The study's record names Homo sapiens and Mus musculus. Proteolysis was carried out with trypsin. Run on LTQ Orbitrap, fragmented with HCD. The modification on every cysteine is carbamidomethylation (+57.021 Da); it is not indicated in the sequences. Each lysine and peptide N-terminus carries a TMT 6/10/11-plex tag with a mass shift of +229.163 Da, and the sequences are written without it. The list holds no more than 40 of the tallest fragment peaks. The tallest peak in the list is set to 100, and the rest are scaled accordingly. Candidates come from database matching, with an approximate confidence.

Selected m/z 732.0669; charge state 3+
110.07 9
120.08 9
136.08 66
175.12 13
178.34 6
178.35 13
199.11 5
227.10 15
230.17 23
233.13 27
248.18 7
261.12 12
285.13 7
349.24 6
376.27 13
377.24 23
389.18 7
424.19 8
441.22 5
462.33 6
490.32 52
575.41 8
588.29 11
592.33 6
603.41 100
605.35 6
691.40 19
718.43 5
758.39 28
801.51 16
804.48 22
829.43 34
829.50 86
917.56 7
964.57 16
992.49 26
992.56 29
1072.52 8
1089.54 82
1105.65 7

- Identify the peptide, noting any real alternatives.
  * FLLPEYLPYAGIFHER, probability 0.99

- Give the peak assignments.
  H immonium at 110.07, F immonium at 120.08, Y immonium at 136.08, y1 at 175.12, PE-CO internal at 199.11, PE internal at 227.10, tag ion at 230.17, PY-CO internal at 233.13, PY internal at 261.12, FH internal at 285.13, a1 at 349.24, b1 at 377.24, PYAG internal at 389.18, y3-NH3 at 424.19, y3 at 441.22, a2 at 462.33, b2 at 490.32, a3 at 575.41, y4 at 588.29, b3 at 603.41, y6 at 758.39, a5 at 801.51, y7 at 829.43, b5 at 829.50, a6 at 964.57, y8 at 992.49, b6 at 992.56, y9-NH3 at 1072.52, y9 at 1089.54, b7 at 1105.65

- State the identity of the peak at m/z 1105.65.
  m/z 1105.65: b7, the first 7 residues (FLLPEYL), charge 1+.

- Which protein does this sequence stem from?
  Activating molecule in BECN1-regulated autophagy protein 1 (AMBRA1, Q9C0C7, Homo sapiens), residues 809 to 824 (other genes whose proteins hold it: 1).